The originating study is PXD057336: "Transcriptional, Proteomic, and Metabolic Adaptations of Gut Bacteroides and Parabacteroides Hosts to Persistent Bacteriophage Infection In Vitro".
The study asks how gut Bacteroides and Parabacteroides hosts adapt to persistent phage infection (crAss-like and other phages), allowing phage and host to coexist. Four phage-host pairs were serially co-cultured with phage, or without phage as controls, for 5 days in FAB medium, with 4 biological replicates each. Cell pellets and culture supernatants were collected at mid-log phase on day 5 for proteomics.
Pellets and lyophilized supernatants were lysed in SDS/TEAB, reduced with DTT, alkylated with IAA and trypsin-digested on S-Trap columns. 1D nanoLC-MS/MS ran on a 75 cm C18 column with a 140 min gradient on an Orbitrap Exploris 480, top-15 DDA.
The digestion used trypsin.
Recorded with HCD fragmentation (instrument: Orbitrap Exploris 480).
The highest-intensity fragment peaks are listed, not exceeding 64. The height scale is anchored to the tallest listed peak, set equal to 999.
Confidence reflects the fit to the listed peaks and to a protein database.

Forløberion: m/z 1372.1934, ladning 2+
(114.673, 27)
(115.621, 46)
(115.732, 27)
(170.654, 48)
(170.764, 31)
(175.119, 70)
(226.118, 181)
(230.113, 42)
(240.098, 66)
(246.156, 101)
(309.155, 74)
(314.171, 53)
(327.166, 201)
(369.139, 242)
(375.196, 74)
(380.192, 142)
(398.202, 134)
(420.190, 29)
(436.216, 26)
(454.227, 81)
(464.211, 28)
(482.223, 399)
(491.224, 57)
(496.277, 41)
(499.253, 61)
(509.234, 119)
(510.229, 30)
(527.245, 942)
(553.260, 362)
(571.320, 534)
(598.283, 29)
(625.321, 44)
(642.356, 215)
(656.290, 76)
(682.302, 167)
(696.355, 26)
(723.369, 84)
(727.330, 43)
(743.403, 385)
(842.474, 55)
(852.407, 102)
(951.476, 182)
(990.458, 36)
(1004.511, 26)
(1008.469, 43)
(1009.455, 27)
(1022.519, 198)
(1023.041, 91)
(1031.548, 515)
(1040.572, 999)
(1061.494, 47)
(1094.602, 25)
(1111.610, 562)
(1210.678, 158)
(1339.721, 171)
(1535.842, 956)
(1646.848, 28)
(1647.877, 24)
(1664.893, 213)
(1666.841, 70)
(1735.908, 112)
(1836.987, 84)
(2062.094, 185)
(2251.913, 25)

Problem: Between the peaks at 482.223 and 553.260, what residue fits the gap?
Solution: For a gap of 71.037, the match is alanine (A), with residue mass 71.037.

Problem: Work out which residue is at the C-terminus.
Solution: Arginine, written R.

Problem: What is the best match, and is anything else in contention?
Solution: (pyro)-QQELAEPQTAEPVEVAPTVTAPVEAR, near certain

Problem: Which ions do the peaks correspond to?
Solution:
y(10) 1040.572
y(15) 1535.842
PQTAE internal 527.245
y(11) 1111.610
y(5) 571.320
y(20)²⁺ 1031.548
b(4) 482.223
y(7) 743.403
b(5) 553.260
b(3) 369.139
y(6) 642.356
y(16) 1664.893
PQT internal 327.166
y(20) 2062.094
PQ internal 226.118
y(13) 1339.721
b(6) 682.302
y(12) 1210.678
PQTA internal 398.202
y(17) 1735.908
y(2) 246.156
y(20)-NH3²⁺ 1023.041
y(18) 1836.987
a(4) 454.227
PQT-H2O internal 309.155
y(3) 375.196
y(1) 175.119
b(2) 240.098
y(8) 842.474
ELA internal 314.171
b(10)-H2O 1061.494
b(9) 1008.469
QT internal 230.113
PVEVA internal 496.277
b(9)-H2O 990.458
b(4)-H2O 464.211

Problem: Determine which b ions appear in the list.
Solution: b2, b3, b4, b5, b6 and b9.

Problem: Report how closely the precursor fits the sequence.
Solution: The calculated value is m/z 1372.1929, and the resulting error is +0.4 ppm.

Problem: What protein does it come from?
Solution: SPOR domain-containing protein (DWX27_06445, A0A3E4ILP4, Bacteroides intestinalis), residues 36 to 61.

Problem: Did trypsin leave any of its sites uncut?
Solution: None.